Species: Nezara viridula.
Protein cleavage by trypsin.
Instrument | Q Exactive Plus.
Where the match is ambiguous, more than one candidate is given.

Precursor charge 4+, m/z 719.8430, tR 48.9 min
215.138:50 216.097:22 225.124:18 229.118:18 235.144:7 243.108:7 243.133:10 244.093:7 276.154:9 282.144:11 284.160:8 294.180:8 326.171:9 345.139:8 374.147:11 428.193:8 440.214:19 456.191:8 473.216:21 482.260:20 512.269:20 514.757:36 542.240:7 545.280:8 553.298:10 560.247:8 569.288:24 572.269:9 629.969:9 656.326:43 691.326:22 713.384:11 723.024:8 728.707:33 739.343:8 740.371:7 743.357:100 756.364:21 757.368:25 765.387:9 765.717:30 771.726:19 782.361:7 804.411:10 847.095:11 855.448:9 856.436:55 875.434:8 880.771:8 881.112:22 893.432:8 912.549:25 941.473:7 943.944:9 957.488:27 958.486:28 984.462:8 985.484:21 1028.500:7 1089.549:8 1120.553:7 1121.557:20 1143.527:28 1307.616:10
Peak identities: y7+ = 743.357; y8+ = 856.436; y6+ = 656.326; y9+ isotope = 958.486; y9+ = 957.488; y5+ = 569.288; b5+ = 473.216; b8+ = 756.364; y4+ = 482.260; b4+ = 374.147; b9+ = 855.448; b5-NH3+ = 456.191; int(VSP) = 284.160; b6+ = 560.247; b10+ = 984.462; y2+ = 294.180; b8-NH3+ = 739.343; int(TEN) = 345.139; y10+ = 1120.553; b6-H2O+ = 542.240; int(GNA) = 243.108
Best match: MGNAVSPVVELTENEGEYTLSSSSTFK
P(correct): 0.99
Formula: C123H194N30O47S; Calculated mass: 2875.3433 Da; Precursor error: -0.2 ppm; Share of listed intensity explained: 40%; Bond coverage: 14 of 26; From protein: Fatty acid-binding protein, muscle (NEZAVI_LOCUS14214, A0A9P0MWI2); Residues the ladder does not order: M1-A4, P7-V8, L11-E17, S24-T25, F26-K27